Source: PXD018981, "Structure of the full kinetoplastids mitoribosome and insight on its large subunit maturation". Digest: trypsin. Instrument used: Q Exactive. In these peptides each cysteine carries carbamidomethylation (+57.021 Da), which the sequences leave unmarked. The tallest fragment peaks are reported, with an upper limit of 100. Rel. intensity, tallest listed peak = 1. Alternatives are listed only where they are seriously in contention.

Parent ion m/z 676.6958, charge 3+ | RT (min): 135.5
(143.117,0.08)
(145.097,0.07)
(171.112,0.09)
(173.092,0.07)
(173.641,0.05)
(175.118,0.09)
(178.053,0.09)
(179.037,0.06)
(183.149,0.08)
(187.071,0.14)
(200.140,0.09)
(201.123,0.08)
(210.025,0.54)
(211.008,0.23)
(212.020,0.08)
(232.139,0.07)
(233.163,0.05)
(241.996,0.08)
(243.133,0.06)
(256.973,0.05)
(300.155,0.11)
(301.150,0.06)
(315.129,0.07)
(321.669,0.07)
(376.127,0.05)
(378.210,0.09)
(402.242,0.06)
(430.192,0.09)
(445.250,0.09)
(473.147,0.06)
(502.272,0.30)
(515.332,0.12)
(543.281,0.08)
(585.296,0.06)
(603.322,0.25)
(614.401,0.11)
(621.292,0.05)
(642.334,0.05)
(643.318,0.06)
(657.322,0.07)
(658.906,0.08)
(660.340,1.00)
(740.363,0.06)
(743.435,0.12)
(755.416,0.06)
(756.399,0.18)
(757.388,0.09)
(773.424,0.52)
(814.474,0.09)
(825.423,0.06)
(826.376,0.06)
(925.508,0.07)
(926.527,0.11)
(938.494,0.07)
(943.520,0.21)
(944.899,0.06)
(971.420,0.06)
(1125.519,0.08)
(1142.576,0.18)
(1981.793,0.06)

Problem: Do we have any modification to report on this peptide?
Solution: No modification to report.

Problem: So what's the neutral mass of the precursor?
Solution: First m/z − 1.00728, then × 3: 2027.066 Da.

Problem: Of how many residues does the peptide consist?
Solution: The peptide has 21 residues.

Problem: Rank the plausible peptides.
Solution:
1. TAQELNVSLEGIIGTGGGVGR [99%]

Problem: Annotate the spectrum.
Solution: 175.12 [y1+] | 232.14 [y2+] | 445.25 [y5+] | 502.27 [y6+] | 603.32 [y7+] | 660.34 [y8+] | 773.42 [y9+] | 943.52 [y11+] | 173.09 [b2+] | 301.15 [b3+] | 430.19 [b4+] | 543.28 [b5+] | 657.32 [b6+] | 1142.58 [b11+] | 642.33 [y8-H2O+] | 643.32 [y8-NH3+] | 321.67 [y8-H2O++] | 755.42 [y9-H2O+] | 378.21 [y9-H2O++] | 925.51 [y11-H2O+] | 938.49 [b9-H2O+] | 145.10 [a2+] | 143.12 [internal GI-CO] | 171.11 [internal GI] | 187.07 [internal EG] | 201.12 [internal SL] | 243.13 [internal EL] | 300.16 [internal LEG]

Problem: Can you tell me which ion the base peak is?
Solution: m/z: 660.340 | Ion: y8+ | Description: the last 8 residues (GTGGGVGR), charge 1+

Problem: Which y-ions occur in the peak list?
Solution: y1, y2, y5, y6, y7, y8, y9 and y11.

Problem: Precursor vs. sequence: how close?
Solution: From the calculated m/z, 676.6955, an error of +0.4 ppm follows.